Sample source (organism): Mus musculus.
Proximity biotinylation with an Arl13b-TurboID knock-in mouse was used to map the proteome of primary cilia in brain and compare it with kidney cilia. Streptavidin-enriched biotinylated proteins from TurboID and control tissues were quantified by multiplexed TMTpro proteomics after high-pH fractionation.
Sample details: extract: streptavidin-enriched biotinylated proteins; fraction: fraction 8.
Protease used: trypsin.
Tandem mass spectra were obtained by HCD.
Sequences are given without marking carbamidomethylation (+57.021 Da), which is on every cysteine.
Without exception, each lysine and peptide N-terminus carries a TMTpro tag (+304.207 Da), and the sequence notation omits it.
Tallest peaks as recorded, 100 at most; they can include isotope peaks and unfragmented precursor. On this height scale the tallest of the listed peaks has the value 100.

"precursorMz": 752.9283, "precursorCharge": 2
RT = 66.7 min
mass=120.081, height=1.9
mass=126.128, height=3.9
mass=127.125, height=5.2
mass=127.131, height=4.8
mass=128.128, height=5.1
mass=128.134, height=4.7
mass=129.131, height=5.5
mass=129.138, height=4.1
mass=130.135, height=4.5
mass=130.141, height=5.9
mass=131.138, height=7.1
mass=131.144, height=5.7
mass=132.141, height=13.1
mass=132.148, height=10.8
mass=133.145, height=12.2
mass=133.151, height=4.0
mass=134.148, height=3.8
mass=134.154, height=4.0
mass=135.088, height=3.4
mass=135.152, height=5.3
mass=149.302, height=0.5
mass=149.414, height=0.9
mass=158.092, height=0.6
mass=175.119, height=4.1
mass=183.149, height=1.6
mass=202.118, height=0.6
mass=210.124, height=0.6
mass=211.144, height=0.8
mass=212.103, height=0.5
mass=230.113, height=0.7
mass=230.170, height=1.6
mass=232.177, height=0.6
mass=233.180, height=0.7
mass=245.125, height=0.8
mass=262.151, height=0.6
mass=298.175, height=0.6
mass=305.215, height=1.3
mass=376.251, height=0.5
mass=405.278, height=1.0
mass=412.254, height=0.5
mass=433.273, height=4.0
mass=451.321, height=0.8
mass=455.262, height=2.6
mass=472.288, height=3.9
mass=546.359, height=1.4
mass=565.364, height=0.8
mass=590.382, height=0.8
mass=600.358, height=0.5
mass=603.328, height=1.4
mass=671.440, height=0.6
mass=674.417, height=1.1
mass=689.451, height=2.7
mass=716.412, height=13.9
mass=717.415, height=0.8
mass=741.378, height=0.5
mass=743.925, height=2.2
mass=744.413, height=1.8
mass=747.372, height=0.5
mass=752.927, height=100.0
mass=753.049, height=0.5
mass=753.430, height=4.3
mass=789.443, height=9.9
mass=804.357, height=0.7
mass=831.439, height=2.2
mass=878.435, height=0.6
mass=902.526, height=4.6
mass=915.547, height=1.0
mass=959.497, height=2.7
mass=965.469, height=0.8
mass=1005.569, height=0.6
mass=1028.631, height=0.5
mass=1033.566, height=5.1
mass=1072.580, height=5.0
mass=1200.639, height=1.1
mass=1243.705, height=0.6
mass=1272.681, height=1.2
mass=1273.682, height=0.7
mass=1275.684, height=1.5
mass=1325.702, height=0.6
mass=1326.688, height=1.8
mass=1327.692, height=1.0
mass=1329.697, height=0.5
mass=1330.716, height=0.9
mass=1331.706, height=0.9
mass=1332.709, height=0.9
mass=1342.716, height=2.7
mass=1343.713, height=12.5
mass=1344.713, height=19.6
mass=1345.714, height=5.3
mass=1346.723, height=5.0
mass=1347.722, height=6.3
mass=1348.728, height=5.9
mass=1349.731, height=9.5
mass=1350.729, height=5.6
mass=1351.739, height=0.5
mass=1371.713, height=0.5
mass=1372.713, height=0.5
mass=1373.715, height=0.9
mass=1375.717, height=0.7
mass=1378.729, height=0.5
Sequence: QLQDLMPISR
Reliability: 0.99
Matched intensity: 72% | Backbone bonds with an ion: 8 of 9 | Order not shown by the fragments: P7-I8
Assignments: {"126.13": "reporter ion", "127.13": "reporter ion", "127.13": "reporter ion", "128.13": "reporter ion", "128.13": "reporter ion", "129.13": "reporter ion", "129.14": "reporter ion", "130.14": "reporter ion", "130.14": "reporter ion", "131.14": "reporter ion", "131.14": "reporter ion", "132.14": "reporter ion", "132.15": "reporter ion", "133.15": "reporter ion", "133.15": "reporter ion", "134.15": "reporter ion", "134.15": "reporter ion", "135.15": "reporter ion", "158.09": "y1-17", "175.12": "y1", "183.15": "int PI-28", "211.14": "int PI", "245.13": "y2-17", "262.15": "y2", "298.18": "int PIS", "305.22": "cleaved tag", "405.28": "a1", "433.27": "b1", "455.26": "y4-17", "472.29": "y4", "546.36": "b2", "603.33": "y5", "674.42": "b3", "716.41": "y6", "717.42": "y6 iso1", "743.93": "parent-18^2", "744.41": "parent-17^2", "752.93": "parent^2", "753.43": "parent^2 iso1", "789.44": "b4", "831.44": "y7", "902.53": "b5", "959.50": "y8", "1005.57": "a6", "1033.57": "b6", "1072.58": "y9", "1243.71": "b8"}